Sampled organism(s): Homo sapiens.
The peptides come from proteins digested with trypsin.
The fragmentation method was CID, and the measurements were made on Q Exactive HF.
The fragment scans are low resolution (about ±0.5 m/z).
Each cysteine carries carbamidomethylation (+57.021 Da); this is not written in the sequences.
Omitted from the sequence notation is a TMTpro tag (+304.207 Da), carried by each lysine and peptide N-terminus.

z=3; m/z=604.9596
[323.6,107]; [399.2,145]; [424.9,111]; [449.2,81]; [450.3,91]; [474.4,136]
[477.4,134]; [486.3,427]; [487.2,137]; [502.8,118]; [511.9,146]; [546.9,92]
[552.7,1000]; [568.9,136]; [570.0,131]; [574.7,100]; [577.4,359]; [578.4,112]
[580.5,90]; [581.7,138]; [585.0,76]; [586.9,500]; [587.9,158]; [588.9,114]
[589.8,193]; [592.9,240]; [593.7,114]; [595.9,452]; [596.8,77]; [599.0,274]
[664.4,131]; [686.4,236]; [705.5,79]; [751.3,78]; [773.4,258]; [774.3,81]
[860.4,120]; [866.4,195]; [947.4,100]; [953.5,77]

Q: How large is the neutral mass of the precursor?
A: Take the m/z, subtract 1.00728, multiply what remains by 3, and you get 1811.857 Da.

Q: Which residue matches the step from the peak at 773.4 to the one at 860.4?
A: Gap: 87.0 | Match: serine (S) | Residue mass: 87.0

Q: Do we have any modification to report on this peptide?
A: No.

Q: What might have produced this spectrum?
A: GSQSSDSSSSLSSHR
ID confidence: secure

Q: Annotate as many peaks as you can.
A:
399.2 y3
449.2 b2
474.4 y9^2+
477.4 b7^2+
486.3 y4
487.2 y4 iso1
511.9 b8-H2O^2+
577.4 b3
578.4 b3 iso1
664.4 b4
686.4 y6
773.4 y7
774.3 y7 iso1
860.4 y8
866.4 b6
947.4 y9
953.5 b7